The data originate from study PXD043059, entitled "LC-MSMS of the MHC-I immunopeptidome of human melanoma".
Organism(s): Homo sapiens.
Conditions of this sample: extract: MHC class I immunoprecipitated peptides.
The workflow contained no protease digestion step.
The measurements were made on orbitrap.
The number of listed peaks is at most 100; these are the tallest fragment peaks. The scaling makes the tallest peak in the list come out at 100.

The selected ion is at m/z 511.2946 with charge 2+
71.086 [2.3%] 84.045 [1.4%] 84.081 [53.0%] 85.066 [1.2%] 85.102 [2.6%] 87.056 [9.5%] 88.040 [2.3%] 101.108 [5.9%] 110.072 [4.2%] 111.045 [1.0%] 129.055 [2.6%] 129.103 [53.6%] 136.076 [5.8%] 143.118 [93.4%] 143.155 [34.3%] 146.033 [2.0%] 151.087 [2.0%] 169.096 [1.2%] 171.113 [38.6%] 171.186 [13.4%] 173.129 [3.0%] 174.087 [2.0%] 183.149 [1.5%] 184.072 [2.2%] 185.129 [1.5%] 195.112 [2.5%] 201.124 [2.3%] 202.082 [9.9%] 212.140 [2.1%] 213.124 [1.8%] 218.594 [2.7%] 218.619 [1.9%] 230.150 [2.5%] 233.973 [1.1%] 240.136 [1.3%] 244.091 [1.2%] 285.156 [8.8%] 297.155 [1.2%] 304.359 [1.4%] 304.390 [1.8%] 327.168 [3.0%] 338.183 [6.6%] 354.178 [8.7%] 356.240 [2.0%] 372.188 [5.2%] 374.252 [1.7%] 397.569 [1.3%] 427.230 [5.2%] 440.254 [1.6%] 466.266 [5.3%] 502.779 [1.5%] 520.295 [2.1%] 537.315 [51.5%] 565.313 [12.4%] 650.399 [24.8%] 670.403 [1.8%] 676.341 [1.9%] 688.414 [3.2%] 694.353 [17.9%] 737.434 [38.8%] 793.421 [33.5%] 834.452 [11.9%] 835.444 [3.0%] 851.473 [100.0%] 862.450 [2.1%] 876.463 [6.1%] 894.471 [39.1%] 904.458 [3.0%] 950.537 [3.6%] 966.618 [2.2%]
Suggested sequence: AVNSIAKRY (0.99)
PTMs: none
Theoretical neutral mass: 1020.5716 Da
Error: +3.0 ppm
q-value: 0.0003
Species: Homo sapiens
Matched peaks: 851.473 y7; 143.118 a2; 84.081 K-NH3 immonium; 537.315 y4; 737.434 y6; 171.113 b2; 650.399 y5; 834.452 y7-NH3; 202.082 int NS; 87.056 N immonium; 285.156 b3; 354.178 b4-H2O; 338.183 y2; 101.108 K immonium; 136.076 Y immonium; 372.188 b4; 950.537 y8; 173.129 int SI-CO; 201.124 int SI; 184.072 int NS-H2O; 356.240 int AKR; 174.087 int NS-CO; 185.129 int IA; 502.779 precursor-NH3++
Probably mixed in: KTVEVGRAY (2+), giving 230.150 b2; 565.313 y5; 694.353 y6; 793.421 y7; 894.471 y8